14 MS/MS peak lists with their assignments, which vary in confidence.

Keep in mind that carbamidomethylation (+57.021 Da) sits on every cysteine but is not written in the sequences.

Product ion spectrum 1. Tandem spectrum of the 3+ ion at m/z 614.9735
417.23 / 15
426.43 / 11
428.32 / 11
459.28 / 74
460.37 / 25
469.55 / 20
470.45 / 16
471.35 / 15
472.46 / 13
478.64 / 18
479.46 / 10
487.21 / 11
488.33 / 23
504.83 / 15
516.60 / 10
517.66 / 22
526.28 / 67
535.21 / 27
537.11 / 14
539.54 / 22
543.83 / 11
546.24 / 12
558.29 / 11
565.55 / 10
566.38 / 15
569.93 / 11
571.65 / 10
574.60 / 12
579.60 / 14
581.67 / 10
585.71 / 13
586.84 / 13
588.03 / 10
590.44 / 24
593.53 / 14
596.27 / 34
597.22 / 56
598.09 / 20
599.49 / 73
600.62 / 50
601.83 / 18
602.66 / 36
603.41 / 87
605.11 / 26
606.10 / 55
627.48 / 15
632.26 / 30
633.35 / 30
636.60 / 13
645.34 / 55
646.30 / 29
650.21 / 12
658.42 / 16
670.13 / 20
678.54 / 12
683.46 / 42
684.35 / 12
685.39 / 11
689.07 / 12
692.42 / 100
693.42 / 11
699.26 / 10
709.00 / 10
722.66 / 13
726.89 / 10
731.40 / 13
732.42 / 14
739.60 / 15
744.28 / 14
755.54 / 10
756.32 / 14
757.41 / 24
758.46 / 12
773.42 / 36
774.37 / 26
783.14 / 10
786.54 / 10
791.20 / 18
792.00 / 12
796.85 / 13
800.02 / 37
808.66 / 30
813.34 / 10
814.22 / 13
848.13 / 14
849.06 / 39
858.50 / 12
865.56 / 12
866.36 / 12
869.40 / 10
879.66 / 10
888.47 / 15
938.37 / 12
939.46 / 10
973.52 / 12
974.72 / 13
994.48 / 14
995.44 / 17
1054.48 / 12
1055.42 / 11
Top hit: no confident match

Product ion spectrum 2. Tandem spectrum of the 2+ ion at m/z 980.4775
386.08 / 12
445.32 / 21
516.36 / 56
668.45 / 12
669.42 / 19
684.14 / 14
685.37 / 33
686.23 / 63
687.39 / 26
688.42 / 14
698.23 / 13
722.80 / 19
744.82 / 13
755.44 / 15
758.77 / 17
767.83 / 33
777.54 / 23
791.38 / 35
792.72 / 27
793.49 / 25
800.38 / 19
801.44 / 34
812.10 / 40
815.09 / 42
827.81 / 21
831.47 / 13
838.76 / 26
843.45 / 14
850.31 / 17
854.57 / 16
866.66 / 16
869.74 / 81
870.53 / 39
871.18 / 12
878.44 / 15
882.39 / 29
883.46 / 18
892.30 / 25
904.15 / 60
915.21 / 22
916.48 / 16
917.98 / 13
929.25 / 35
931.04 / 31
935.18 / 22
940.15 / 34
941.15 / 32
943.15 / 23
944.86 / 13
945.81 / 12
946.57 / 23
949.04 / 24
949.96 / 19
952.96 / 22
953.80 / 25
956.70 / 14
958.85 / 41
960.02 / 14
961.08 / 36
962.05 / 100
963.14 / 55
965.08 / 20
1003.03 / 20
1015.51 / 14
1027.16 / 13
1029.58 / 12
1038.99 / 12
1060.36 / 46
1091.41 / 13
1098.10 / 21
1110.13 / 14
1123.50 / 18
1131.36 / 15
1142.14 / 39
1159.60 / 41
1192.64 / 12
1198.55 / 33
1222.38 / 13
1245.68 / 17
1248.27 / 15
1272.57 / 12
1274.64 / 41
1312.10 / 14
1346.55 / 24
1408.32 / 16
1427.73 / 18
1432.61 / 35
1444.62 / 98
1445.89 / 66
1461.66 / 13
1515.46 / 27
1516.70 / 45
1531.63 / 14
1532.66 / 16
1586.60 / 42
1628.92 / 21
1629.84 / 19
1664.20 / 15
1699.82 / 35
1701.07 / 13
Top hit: LSTPESTTQDVDGIALAQN (confidence 0.95)
Molecular formula: C81H134N22O34; Theoretical neutral mass: 1958.9433 Da; Precursor mass error: -1.4 ppm; Matched intensity: 23%; Species: Ceratopteris richardii
Marked peaks: 445.32 = y4+ | 516.36 = y5+ | 668.45 = y7-H2O+ | 669.42 = y7-NH3+ | 686.23 = y7+ | 687.39 = y7+ iso1 | 698.23 = b7-H2O+ | 801.44 = y8+ | 1015.51 = y10+ | 1060.36 = b10+ | 1159.60 = b11+ | 1274.64 = b12+ | 1427.73 = b14-NH3+ | 1432.61 = y14+ | 1444.62 = b14+ | 1628.92 = b16+ | 1629.84 = b16+ iso1 | 1699.82 = b17+

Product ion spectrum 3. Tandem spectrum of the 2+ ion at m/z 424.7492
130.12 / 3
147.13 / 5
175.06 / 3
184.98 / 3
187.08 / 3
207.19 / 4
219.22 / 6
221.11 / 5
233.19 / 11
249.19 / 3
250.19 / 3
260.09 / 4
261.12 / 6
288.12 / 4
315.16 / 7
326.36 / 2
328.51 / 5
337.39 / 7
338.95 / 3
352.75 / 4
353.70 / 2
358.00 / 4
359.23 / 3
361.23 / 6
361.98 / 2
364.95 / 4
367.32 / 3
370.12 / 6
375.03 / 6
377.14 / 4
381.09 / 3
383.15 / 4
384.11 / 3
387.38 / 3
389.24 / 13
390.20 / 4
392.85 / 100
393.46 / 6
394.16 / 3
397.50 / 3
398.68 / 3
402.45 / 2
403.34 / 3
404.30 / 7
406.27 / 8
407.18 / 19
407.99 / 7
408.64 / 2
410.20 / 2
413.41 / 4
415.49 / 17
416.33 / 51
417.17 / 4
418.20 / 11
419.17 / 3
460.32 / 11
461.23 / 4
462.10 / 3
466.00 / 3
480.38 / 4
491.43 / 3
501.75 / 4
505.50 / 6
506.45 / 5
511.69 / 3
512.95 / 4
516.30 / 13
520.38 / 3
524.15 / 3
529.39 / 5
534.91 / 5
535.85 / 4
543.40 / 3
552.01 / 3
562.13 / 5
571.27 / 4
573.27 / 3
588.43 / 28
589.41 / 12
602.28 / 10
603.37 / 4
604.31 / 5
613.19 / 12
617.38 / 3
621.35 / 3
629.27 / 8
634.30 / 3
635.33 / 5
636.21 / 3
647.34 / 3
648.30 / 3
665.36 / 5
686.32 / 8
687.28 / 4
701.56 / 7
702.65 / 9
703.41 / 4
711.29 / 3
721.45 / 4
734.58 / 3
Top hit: M(+15.99)LAEKLK (confidence 0.40) or M(+15.99)KIAELK (confidence 0.20) or none of these (confidence 0.40)
The evidence is split between these peptides.
Marked peaks for the first candidate: 147.13 = y1+ | 233.19 = a2+ | 261.12 = b2+ | 588.43 = y5+ | 701.56 = y6+ | 702.65 = b6+

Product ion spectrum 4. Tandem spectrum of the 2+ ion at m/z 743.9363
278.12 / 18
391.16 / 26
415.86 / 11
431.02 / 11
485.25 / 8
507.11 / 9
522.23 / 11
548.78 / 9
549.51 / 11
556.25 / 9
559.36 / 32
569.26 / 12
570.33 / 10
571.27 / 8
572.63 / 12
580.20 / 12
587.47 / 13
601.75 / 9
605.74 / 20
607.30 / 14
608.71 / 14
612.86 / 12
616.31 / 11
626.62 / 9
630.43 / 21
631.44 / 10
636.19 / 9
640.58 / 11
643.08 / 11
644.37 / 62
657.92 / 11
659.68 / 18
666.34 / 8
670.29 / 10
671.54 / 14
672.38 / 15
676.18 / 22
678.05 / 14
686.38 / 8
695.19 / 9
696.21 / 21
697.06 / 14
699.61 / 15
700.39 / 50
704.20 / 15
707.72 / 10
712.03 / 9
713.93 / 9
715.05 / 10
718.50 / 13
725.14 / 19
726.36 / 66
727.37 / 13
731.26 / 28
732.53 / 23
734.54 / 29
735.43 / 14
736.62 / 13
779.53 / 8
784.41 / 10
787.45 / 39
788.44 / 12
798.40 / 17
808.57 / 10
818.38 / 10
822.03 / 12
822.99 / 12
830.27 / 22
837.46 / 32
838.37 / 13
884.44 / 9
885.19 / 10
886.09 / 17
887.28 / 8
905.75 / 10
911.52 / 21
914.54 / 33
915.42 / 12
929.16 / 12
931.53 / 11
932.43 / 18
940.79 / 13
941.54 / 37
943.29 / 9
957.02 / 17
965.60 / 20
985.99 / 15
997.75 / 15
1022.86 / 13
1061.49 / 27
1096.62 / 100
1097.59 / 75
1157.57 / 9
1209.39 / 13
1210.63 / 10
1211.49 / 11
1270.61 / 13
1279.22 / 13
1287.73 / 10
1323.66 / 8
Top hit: YNLPIVSIADLIR (confidence 0.60) or none of these (confidence 0.40)
Marked peaks: 278.12 = b2+ | 391.16 = b3+ | 548.78 = y10++ | 587.47 = y5+ | 700.39 = y6+ | 787.45 = y7+ | 788.44 = y7+ iso1 | 1096.62 = y10+ | 1097.59 = y10+ iso1 | 1323.66 = y12+

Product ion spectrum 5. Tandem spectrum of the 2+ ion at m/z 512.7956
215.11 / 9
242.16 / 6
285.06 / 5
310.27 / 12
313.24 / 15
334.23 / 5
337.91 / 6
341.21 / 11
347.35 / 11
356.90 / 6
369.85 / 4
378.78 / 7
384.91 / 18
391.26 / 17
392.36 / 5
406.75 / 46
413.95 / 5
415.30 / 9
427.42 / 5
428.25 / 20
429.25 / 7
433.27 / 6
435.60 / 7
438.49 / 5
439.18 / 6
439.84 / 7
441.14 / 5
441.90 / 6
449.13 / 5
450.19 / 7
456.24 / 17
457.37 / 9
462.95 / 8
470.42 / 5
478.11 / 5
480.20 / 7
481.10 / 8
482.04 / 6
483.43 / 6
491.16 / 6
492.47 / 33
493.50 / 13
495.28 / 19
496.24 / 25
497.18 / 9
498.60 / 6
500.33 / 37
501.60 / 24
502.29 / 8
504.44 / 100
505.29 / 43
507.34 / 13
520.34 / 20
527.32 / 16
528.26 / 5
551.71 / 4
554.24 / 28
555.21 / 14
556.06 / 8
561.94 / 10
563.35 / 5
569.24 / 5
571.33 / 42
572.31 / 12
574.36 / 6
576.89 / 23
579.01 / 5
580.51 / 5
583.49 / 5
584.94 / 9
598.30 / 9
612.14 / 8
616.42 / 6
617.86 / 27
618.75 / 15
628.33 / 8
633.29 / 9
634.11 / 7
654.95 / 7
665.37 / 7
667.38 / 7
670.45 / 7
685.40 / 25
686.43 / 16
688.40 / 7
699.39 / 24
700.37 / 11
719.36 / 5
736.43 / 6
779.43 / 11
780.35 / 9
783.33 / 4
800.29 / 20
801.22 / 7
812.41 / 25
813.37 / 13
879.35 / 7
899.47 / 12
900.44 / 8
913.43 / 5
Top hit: unassigned

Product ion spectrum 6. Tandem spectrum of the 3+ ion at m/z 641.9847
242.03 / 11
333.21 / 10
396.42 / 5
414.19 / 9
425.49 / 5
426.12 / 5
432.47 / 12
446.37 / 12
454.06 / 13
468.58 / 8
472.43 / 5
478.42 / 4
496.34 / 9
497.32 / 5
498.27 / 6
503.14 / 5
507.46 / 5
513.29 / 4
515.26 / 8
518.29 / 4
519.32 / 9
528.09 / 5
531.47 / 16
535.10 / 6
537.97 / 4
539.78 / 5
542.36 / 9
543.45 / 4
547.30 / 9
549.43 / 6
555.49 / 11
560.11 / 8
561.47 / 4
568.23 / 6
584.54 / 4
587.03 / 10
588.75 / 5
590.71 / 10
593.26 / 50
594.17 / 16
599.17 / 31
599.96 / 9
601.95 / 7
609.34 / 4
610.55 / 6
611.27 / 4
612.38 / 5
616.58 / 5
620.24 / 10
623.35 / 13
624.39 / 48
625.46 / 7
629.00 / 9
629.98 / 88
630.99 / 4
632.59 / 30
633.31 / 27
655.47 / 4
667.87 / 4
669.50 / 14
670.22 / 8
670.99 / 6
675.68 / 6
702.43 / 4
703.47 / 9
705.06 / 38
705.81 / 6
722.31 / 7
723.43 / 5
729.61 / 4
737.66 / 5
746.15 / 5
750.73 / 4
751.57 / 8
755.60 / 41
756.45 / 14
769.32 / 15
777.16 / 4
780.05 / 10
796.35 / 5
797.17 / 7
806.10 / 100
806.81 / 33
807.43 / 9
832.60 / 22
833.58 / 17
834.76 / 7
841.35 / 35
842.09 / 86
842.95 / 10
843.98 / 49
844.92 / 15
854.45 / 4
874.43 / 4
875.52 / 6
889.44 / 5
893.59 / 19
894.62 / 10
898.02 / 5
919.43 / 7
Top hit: no reliable match

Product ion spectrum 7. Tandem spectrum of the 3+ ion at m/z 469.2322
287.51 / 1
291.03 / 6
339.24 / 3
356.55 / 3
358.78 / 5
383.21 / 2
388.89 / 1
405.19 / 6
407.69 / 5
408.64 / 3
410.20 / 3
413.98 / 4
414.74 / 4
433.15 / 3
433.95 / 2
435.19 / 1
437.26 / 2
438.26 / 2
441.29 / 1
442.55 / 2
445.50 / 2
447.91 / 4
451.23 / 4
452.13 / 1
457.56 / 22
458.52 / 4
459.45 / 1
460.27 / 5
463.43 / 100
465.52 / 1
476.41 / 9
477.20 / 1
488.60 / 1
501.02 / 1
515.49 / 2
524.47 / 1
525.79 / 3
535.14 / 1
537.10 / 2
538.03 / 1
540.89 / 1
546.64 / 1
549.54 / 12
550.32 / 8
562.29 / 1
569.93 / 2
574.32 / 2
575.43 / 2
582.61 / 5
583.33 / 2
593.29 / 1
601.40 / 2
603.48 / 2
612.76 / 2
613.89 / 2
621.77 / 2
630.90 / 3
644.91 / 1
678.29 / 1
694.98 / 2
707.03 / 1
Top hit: QLNVHHDGVDGSK (confidence 0.98)
Molecular formula: C58H92N20O21; Theoretical neutral mass: 1404.6746 Da; Precursor mass error: +0.1 ppm; Matched intensity: 49%; Species: Ceratopteris richardii
Marked peaks: 291.03 = y3+ | 407.69 = y8++ | 451.23 = b8++ | 463.43 = parent-H2O+++ | 476.41 = y9++ | 525.79 = y10++ | 549.54 = b10-H2O++

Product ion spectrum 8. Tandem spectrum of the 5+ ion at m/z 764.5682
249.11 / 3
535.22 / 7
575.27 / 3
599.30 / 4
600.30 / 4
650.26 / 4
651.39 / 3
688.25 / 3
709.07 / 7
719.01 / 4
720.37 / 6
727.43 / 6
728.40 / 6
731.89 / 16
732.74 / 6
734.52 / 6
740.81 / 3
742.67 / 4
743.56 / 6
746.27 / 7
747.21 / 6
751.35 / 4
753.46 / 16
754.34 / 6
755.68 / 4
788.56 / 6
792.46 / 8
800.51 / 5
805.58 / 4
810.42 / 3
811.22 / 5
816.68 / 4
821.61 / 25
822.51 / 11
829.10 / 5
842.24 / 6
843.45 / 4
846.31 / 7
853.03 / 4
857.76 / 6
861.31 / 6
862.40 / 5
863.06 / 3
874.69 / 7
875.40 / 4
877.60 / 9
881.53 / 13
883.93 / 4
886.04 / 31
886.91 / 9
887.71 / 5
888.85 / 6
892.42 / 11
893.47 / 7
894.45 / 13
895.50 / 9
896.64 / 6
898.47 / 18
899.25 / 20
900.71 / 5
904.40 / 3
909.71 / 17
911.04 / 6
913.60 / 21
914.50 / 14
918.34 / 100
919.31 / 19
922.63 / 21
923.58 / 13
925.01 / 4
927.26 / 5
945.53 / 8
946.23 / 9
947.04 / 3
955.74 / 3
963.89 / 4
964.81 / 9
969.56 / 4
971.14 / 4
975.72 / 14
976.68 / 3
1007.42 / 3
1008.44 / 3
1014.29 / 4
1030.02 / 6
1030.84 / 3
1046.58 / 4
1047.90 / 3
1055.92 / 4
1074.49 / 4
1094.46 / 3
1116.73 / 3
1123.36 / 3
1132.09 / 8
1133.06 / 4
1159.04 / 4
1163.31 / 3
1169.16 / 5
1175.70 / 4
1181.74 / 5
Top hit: unidentified

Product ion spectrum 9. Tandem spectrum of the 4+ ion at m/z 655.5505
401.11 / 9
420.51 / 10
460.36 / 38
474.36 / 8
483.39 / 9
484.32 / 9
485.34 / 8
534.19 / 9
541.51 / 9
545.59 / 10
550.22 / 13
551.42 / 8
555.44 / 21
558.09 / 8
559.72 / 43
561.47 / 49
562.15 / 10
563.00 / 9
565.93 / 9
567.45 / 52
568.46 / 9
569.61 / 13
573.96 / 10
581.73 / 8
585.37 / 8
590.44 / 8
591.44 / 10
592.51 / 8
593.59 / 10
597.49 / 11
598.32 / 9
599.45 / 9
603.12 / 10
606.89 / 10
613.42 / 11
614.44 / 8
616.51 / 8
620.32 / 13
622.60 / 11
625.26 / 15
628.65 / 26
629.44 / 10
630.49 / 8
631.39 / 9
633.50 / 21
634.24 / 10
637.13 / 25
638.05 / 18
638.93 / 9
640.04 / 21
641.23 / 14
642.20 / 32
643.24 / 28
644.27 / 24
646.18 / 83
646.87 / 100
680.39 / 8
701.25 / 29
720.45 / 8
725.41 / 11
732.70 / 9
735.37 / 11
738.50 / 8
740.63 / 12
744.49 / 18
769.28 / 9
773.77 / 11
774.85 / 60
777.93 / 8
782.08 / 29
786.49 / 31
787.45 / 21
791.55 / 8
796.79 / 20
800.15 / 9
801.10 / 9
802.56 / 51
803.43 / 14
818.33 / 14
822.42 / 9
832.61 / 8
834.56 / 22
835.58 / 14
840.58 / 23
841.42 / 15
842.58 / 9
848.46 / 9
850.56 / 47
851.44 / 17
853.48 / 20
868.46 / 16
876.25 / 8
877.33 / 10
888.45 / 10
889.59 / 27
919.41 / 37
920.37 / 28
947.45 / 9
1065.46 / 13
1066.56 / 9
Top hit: none found

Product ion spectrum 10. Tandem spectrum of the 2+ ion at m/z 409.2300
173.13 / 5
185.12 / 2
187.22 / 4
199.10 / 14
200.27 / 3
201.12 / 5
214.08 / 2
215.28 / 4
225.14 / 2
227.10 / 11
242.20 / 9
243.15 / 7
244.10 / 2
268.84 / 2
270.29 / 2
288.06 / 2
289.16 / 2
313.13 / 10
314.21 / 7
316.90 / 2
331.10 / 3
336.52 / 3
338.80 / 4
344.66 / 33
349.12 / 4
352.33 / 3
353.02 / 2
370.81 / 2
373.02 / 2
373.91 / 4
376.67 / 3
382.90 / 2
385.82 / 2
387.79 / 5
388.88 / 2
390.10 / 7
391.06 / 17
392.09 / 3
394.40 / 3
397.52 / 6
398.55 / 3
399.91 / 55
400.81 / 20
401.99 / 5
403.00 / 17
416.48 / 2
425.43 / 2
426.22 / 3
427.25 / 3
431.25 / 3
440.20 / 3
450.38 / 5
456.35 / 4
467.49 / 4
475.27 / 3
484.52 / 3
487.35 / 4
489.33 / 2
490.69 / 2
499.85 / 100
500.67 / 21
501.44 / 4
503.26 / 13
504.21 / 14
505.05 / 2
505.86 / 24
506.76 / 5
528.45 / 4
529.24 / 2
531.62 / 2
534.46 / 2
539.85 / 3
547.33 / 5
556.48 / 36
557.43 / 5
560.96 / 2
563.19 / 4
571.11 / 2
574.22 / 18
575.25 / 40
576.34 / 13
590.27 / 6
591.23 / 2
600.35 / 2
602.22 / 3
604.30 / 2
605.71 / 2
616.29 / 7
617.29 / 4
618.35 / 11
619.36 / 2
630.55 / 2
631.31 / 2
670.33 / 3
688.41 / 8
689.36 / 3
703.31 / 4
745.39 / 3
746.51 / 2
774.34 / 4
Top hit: not identified

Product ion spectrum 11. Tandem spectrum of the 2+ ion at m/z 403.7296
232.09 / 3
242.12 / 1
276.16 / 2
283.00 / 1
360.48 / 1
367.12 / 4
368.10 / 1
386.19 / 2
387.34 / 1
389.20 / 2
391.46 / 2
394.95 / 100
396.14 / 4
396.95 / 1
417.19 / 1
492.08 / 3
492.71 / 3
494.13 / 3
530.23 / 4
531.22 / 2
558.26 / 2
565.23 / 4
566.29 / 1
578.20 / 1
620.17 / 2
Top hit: QLAVYGR (confidence 0.60) or none of these (confidence 0.40)
Marked peaks: 232.09 = y2+ | 394.95 = parent-H2O++ | 494.13 = y4+ | 558.26 = b5-NH3+ | 565.23 = y5+ | 566.29 = y5+ iso1

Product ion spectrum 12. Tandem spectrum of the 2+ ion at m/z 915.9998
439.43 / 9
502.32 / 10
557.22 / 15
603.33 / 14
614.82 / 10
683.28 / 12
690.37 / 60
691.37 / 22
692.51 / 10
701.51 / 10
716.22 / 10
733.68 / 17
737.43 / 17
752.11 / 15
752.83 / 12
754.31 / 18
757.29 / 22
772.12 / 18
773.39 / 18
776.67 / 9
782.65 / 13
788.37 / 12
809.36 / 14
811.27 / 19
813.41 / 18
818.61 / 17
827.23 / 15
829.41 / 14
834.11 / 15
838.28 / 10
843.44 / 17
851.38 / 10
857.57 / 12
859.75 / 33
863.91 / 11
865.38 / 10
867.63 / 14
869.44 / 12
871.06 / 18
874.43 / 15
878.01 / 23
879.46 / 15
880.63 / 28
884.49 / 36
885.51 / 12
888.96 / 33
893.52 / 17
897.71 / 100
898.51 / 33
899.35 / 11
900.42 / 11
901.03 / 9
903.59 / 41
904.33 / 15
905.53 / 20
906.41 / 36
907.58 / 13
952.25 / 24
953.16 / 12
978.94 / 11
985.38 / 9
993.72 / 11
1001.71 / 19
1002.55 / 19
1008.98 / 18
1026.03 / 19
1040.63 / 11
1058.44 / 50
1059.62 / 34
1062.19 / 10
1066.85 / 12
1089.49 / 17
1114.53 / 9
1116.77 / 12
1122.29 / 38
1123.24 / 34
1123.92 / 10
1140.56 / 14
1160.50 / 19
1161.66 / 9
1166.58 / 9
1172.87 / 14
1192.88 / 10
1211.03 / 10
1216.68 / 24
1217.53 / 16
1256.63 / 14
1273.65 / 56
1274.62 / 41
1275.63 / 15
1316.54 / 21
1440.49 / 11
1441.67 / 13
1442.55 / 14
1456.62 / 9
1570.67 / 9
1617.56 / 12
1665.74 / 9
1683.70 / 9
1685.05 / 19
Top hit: no peptide assigned

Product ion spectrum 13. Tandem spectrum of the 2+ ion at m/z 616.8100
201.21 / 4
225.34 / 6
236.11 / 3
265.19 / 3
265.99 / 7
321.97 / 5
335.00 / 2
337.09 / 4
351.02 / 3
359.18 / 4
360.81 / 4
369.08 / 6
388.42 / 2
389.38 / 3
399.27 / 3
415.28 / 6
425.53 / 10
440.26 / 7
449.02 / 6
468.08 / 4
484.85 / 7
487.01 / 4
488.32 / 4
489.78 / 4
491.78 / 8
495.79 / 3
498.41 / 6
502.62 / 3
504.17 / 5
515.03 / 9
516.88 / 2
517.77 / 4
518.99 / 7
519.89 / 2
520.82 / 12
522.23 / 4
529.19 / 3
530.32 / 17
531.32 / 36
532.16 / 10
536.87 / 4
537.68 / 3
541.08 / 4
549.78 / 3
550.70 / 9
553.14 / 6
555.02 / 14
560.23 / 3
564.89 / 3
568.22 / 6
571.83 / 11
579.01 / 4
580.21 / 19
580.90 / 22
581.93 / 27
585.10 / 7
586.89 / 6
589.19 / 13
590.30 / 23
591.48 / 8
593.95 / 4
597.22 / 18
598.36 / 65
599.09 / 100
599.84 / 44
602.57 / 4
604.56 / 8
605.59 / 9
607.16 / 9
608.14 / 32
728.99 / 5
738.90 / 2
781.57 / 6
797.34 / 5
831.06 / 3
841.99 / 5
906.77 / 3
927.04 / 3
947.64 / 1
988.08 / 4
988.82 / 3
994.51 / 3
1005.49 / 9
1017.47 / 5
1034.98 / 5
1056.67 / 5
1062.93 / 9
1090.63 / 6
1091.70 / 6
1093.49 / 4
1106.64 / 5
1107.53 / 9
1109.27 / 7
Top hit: not identified

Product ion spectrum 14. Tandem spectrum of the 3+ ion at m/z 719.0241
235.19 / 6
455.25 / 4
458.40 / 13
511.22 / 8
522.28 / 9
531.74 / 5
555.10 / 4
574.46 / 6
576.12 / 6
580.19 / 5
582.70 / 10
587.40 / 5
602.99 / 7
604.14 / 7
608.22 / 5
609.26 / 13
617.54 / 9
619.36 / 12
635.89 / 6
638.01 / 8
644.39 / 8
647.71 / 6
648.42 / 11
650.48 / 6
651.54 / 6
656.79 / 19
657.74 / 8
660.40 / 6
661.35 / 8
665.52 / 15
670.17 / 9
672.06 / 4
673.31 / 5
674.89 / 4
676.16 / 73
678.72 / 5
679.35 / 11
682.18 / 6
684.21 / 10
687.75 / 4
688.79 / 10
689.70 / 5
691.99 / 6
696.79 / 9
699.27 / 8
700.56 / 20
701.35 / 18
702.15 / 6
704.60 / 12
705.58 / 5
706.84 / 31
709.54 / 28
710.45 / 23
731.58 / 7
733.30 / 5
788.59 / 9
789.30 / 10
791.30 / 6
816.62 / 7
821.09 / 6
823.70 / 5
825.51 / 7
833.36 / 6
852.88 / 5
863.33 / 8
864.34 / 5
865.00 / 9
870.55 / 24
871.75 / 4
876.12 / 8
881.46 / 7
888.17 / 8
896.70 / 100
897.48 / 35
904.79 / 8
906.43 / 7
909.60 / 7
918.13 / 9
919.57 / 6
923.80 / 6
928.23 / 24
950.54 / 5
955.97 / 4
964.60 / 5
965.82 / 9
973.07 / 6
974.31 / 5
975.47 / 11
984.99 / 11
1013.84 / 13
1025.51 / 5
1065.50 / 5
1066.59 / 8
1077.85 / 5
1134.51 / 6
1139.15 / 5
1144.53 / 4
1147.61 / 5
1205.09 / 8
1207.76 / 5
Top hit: no reliable match

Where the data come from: Organism: Ceratopteris richardii. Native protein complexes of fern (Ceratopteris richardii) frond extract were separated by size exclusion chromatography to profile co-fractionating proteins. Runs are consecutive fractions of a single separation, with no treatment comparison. The peptides result from digestion with trypsin. Source instrument: Orbitrap Fusion. Low-resolution MS/MS; allow 0.5 m/z on fragment masses.